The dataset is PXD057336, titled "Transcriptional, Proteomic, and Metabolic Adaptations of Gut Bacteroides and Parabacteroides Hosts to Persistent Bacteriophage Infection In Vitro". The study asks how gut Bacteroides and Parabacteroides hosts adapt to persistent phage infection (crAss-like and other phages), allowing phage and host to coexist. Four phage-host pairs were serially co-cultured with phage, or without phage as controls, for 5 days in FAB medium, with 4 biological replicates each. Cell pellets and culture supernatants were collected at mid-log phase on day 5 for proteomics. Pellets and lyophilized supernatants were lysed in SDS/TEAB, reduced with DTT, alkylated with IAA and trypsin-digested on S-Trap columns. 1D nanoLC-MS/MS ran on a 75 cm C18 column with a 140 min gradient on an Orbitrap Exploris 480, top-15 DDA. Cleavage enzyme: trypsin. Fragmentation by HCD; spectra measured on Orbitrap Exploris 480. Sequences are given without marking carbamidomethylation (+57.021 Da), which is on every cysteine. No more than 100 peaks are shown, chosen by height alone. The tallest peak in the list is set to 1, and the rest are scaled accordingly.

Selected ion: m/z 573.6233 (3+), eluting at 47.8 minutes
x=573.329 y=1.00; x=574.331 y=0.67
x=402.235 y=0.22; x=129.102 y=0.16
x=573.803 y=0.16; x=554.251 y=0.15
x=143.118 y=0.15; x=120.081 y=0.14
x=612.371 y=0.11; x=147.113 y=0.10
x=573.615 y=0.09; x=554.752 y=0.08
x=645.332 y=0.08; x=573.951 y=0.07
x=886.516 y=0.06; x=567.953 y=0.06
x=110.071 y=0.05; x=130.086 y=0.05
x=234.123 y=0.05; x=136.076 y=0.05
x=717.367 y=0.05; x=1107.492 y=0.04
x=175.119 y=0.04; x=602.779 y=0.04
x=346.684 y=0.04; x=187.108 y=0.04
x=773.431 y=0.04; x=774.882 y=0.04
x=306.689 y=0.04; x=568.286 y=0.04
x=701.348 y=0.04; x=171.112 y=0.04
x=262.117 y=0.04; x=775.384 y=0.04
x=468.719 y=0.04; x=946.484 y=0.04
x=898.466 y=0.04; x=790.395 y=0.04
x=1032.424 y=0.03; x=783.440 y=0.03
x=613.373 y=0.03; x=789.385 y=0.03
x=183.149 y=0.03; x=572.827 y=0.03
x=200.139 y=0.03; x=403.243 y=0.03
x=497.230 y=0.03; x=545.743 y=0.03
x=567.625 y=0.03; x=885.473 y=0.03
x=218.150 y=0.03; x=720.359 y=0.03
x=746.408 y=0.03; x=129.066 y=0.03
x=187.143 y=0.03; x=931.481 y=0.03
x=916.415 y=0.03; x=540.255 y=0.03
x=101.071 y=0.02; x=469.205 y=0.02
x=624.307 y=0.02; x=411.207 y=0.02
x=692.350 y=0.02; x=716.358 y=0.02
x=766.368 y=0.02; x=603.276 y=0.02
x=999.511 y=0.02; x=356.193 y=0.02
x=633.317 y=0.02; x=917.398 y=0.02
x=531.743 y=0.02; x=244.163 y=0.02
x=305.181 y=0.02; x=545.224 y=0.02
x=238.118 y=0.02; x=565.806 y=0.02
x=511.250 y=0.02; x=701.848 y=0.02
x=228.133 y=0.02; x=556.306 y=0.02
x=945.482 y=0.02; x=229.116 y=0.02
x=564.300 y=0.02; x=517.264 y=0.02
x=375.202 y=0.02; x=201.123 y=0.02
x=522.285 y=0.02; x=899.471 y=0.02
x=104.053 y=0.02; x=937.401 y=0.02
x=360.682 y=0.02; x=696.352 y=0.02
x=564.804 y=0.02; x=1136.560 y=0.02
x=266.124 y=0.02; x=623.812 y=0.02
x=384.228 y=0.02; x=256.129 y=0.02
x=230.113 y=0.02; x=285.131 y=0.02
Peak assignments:
mz,ion
101.07,Q immonium
110.07,H immonium
120.08,F immonium
129.10,y1-H2O
130.09,y1-NH3
143.12,a2
147.11,y1
171.11,b2
200.14,y2-H2O
201.12,y2-NH3
218.15,y2
238.12,internal-PSA-H2O
256.13,internal-PSA
266.12,internal-HQ
305.18,y3
306.69,y6^2+
360.68,b6^2+
384.23,y4-H2O
402.24,y4
411.21,b7^2+
468.72,b8^2+
497.23,b9^2+
545.74,b10-NH3^2+
554.25,b10^2+
554.75,b10^2+ isotope
567.63,precursor-H2O^3+
567.95,precursor-NH3^3+
568.29,precursor-NH3^3+ isotope
602.78,b11^2+
603.28,b11^2+ isotope
612.37,y6
613.37,y6 isotope
623.81,y12-H2O^2+
624.31,y12-NH3^2+
701.35,y13^2+
701.85,y13^2+ isotope
720.36,b6
766.37,y14-NH3^2+
774.88,y14^2+
775.38,y14^2+ isotope
783.44,y8
898.47,y9
899.47,y9 isotope
999.51,y10
1107.49,b10
1136.56,y11
Top hit: GLFHQHTDGNPLPSAK (almost certain)
Modifications: none
Theoretical neutral mass: 1717.8536 Da
Mass error: -3.2 ppm
Share of listed intensity explained: 40%
Bonds covered: 13 of 15
Measured neutral mass: 1717.848 Da
Probably mixed in: NFIKPNTWK (2+, m/z 574.32): b2 262.12, b3 375.20, y5 645.33, y6 773.43, y7 886.52